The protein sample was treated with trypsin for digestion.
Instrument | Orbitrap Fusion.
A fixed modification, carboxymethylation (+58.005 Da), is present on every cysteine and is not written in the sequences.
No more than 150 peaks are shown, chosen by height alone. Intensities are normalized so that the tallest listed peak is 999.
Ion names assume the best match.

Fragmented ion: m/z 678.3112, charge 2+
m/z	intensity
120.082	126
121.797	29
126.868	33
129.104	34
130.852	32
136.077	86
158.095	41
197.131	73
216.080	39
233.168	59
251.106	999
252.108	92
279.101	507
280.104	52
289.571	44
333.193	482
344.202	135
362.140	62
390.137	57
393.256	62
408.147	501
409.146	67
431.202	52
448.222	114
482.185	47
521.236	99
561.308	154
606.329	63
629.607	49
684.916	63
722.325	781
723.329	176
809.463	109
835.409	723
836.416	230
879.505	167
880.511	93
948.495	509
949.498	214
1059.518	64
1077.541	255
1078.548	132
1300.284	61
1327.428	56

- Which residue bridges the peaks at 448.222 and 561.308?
  The interval measures 113.086 and matches leucine or isoleucine (L/I), residue mass 113.084.

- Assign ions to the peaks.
  333.19 y3, 448.22 y4, 561.31 y5, 722.33 y6, 835.41 y7, 948.50 y8, 1077.54 y9, 279.10 b2, 408.15 b3, 521.24 b4, 158.10 y1-NH3, 390.14 b3-H2O, 251.11 a2, 136.08 imm(Y), 252.11 a2 isotope, 280.10 b2 isotope, 409.15 b3 isotope, 723.33 y6 isotope, 836.42 y7 isotope, 949.50 y8 isotope, 1078.55 y9 isotope

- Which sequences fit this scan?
  DYELLCLDGTR, near certain